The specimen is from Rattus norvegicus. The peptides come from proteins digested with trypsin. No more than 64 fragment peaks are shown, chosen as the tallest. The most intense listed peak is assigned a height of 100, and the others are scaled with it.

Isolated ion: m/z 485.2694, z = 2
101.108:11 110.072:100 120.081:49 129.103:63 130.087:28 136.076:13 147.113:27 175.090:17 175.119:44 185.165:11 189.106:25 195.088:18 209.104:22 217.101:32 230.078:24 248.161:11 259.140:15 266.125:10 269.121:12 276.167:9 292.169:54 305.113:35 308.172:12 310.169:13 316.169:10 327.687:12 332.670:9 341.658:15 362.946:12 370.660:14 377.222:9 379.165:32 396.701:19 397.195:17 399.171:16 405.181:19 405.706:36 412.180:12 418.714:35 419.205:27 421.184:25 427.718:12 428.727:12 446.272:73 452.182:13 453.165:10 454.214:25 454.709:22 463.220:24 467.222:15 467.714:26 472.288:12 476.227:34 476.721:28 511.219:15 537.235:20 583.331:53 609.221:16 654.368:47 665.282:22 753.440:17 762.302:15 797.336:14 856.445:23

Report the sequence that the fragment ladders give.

The precursor appears at m/z 485.2694 with charge 2+; its neutral mass is 968.524 Da.

y series, read from the C-terminus, beginning at water plus a proton (19.018):
y1 175.119: +156.101 = R
y2 276.167: +101.048 = T
y4 446.272: +170.105 = perhaps A + V, or G + L/I (order unknown)
y5 583.331: +137.059 = H
y6 654.368: +71.037 = A
y7 753.440: +99.072 = V
y8 856.445: +103.005 = C
Last y -> MH+ (whole peptide): 113.09 = L/I

Here is the b series, read from the N-terminus and starting from a proton (1.007):
b2 217.101: +216.094 = perhaps D + T, or E + S (order unknown)
b3 316.169: +99.068 = V

So far the sequence reads LCVAH<gap 170.105>TR, with masses in place of the unread parts. Leu and Ile weigh the same, so both are written L.

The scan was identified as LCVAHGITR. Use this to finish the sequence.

Gap 170.105 -> GI (170.106)
Calculated mass 968.523 Da; observed 968.524 Da.

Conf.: confident
Peak annotations: 110.072 imm H, 175.119 y1, 189.106 a2, 217.101 b2, 259.140 y2-NH3, 266.125 int AHG, 276.167 y2, 292.169 y5++, 308.172 int VAH, 316.169 b3, 327.687 y6++, 377.222 y7++, 428.727 y8++, 446.272 y4, 583.331 y5, 654.368 y6, 753.440 y7, 856.445 y8